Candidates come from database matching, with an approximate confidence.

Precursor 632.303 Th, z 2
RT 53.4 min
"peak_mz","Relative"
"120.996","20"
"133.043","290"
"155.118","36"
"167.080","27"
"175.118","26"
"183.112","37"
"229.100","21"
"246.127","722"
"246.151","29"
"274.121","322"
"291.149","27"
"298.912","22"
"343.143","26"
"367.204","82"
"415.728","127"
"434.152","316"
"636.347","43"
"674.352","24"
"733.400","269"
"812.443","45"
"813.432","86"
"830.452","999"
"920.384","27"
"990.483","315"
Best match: C[+57.0215]LC[+57.0215]PPGFSGLR
Confidence: 99%
Close rivals: n/a
Chemical formula: C54H86N16O15S2 | Explained intensity: 93% | Backbone bonds with an ion: 5 of 10 | Residues whose order the peaks leave open: C1-L2, G6-L10
Explained peaks: a1 (133.043), y1 (175.118), a2 (246.127), b2 (274.121), y7²⁺ (367.204), y8²⁺ (415.728), b3 (434.152), y6 (636.347), y7 (733.400), y8-H2O (812.443), y8-NH3 (813.432), y8 (830.452), y9 (990.483)

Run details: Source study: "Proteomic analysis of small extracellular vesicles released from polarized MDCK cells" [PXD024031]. The specimen is from Canis lupus familiaris. Recorded for this sample: strain: MDCK; material: small extracellular vesicles (100,000 g pellet) from conditioned medium; medium: culture medium without fetal bovine serum. Cleaved with trypsin. MS instrument: Q Exactive.